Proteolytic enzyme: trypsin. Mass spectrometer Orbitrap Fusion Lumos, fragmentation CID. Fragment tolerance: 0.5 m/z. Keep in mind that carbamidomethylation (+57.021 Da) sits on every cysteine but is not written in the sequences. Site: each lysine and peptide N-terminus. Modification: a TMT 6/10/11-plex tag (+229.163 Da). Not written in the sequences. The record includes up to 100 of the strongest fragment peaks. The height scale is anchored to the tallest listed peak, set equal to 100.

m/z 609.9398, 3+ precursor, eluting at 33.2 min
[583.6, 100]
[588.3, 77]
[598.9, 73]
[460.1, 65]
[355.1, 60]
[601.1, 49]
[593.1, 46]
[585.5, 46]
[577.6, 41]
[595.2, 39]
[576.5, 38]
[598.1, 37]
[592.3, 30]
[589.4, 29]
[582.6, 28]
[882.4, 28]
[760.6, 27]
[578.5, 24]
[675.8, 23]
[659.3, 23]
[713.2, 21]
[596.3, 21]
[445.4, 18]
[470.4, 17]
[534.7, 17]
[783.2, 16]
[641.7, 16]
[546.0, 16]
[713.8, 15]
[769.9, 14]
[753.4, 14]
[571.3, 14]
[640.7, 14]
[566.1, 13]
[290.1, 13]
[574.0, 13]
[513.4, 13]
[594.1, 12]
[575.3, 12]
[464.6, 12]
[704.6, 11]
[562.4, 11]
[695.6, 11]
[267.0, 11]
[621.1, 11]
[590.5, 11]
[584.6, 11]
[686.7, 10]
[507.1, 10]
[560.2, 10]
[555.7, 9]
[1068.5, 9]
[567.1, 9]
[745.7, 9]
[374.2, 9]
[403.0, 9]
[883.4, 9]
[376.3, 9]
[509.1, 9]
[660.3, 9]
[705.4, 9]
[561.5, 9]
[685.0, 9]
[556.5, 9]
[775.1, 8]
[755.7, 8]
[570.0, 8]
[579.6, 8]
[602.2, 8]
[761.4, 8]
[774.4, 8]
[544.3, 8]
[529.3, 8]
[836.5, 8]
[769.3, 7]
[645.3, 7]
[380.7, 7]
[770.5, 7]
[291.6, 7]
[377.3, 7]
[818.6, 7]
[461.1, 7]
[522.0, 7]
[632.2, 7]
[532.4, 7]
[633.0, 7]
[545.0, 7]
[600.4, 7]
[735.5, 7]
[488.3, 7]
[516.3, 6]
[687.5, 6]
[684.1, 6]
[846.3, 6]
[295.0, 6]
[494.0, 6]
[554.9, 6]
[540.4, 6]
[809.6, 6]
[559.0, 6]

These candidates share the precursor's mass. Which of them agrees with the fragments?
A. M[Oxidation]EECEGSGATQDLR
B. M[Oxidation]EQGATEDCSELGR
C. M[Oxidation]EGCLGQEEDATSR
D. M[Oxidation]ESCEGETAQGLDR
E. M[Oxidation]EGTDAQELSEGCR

D: M[Oxidation]ESCEGETAQGLDR. Counting the matched b and y ions gives 6 for A, 4 for B, 3 for C, 14 for D and 3 for E.

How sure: 99%
Marked peaks: 290.1 is y2 | 380.7 is y7²⁺ | 445.4 is y8²⁺ | 460.1 is y4 | 461.1 is y4 iso1 | 488.3 is b2-H2O | 534.7 is b7²⁺ | 571.3 is y5-NH3 | 575.3 is b3-H2O | 576.5 is b8-H2O²⁺ | 585.5 is b8²⁺ | 588.3 is y5 | 589.4 is y5 iso1 | 593.1 is b3 | 594.1 is b3 iso1 | 659.3 is y6 | 660.3 is y6 iso1 | 685.0 is b10²⁺ | 713.2 is b11²⁺ | 753.4 is b4 | 769.9 is b12²⁺ | 882.4 is b5 | 883.4 is b5 iso1 | 1068.5 is b7